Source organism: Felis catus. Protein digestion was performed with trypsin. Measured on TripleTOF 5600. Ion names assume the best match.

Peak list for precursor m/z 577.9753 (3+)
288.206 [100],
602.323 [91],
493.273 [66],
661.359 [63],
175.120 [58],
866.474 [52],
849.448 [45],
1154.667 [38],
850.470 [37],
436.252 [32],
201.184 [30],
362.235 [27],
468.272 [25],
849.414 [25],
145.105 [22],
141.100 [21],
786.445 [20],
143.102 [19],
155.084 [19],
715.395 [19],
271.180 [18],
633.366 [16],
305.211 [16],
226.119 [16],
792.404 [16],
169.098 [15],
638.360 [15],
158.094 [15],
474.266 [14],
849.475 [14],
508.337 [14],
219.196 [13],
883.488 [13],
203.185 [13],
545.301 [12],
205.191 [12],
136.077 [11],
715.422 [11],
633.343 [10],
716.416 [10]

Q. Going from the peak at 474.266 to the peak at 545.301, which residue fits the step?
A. The observed gap, 71.035, agrees with the residue mass of alanine (A), 71.037.

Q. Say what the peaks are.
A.
141.10	int PA-CO
158.09	y(1)-NH3
169.10	int PA
175.12	y(1)
226.12	int GPA
305.21	intact tag
436.25	b(1)
474.27	y(4)
493.27	b(2)
545.30	y(5)
602.32	y(6)
633.37	a(4)
661.36	b(4)
786.45	y(8)
792.40	b(5)
849.41	b(6)
866.47	y(9)-NH3
883.49	y(9)

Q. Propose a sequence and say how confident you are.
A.
#1 [iTRAQ8plex]-MGPAMGPALGAGIER 0.99

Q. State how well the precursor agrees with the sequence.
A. Against the calculated m/z of 577.9778, the error is -4.3 ppm.

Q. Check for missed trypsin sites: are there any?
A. It has none.

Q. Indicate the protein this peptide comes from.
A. RRM domain-containing protein (HNRNPM, A0ABI7ZIK1), residues 643 to 657.

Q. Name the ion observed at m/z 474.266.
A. mz=474.266; ion=y(4); description=the last 4 residues (GIER), charge 1+